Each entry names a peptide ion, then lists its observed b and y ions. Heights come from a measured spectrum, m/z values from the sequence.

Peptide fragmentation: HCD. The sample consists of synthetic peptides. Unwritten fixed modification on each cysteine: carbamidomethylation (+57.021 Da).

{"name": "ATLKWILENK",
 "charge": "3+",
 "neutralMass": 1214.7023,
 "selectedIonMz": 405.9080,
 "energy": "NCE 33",
 "mz_values": [147.113,173.092,252.145,261.156,390.198,414.271,465.774,503.282,522.316,572.840,600.350,616.366,713.434,802.446,930.541],
 "intensity_values": [284,239,41,999,408,117,144,888,32,24,360,356,110,678,140],
 "ion": ["y1","b2","y4(2+)","y2","y3","b4","y7(2+)","y4","y8(2+)","y9(2+)","b5","y5","b6","y6","y7"]}

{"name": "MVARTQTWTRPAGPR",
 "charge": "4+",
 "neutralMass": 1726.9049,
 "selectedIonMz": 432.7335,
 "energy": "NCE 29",
 "mz_values": [175.119,231.116,249.145,272.172,329.193,377.720,400.230,411.217,424.227,470.759,476.260,486.254,497.283,499.939,521.283,532.962,559.302,585.312,635.836],
 "intensity_values": [32,27,5,7,7,24,8,7,11,33,14,35,66,999,57,903,9,22,25],
 "ion": ["y1","b2","y5(2+)","y2","y3","y7(2+)","y4","b10(3+)","y11(3+)","y8(2+)","y12(3+)","b13(3+)","y5","y13(3+)","y9(2+)","y14(3+)","b5","y10(2+)","y11(2+)"]}

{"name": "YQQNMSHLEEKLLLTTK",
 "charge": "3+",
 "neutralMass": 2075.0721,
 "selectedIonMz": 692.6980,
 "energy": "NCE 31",
 "mz_values": [147.113,248.160,292.129,349.208,462.292,575.376,662.895,688.460,706.411,751.359,771.932,816.555,828.953,892.982,945.598,957.012,1074.641,1187.725],
 "intensity_values": [379,245,768,279,102,162,212,179,274,82,203,59,771,999,89,95,246,162],
 "ion": ["y1","y2","b2","y3","y4","y5","y11(2+)","y6","y12(2+)","b12(2+)","y13(2+)","y7","y14(2+)","y15(2+)","y8","y16(2+)","y9","y10"]}

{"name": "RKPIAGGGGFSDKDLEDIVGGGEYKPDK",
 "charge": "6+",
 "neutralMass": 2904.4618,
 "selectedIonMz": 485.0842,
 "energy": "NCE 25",
 "mz_values": [147.113,248.174,262.140,283.692,285.203,312.203,317.491,325.679,340.714,343.526,350.514,359.193,369.224,390.200,397.735,418.711,447.222,462.909,471.269,475.733,487.287,495.340,500.604,514.785,525.267,543.618,566.377,572.299,581.960,619.655,623.399,636.346,639.322,650.351,655.653,680.420,693.860,737.442,750.402,779.393,794.463,814.923,836.415,872.437,874.429,893.436,928.979,950.458,1143.591],
 "intensity_values": [38,5,13,10,8,8,11,15,13,3,91,106,20,7,66,58,128,52,88,999,31,13,72,22,503,82,15,45,958,70,7,15,16,61,8,6,33,5,27,11,14,23,18,227,9,20,4,56,4],
 "ion": ["y1","b4(2+)","y2","b5(2+)","b2","b6(2+)","y9(3+)","y5(2+)","b7(2+)","b11(3+)","y10(3+)","y3","b8(2+)","y6(2+)","b9(2+)","y7(2+)","y8(2+)","b14(3+)","b10(2+)","y9(2+)","y4","b4","b15(3+)","b11(2+)","y10(2+)","b16(3+)","b5","b12(2+)","b17(3+)","b18(3+)","b6","b13(2+)","y12(2+)","y5","y18(3+)","b7","b14(2+)","b8","b15(2+)","y6","b9","b16(2+)","y7","b17(2+)","y26(3+)","y8","b18(2+)","y9","b12"]}

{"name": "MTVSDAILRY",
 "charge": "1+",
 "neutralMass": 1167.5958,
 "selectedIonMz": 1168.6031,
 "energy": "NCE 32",
 "mz_values": [233.095,332.164,338.182,419.196,451.266,534.223,564.350,605.260,635.388,718.344,750.414,831.428,837.446,987.529],
 "intensity_values": [31,21,47,21,46,73,48,134,999,78,30,18,24,199],
 "ion": ["b2","b3","y2","b4","y3","b5","y4","b6","y5","b7","y6","b8","y7","b9"]}

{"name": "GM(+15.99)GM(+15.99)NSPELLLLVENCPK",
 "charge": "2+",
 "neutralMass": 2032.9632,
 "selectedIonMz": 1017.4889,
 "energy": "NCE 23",
 "mz_values": [244.166,409.121,523.164,610.196,647.282,746.350,859.434,915.460,972.518,988.978,1062.459,1085.602,1175.543,1288.628,1387.696,1424.782],
 "intensity_values": [150,98,122,579,772,590,452,148,529,253,227,370,270,100,312,999],
 "ion": ["y2","b4","b5","b6","y5","y6","y7","y16(2+)","y8","y17(2+)","b10","y9","b11","b12","b13","y12"]}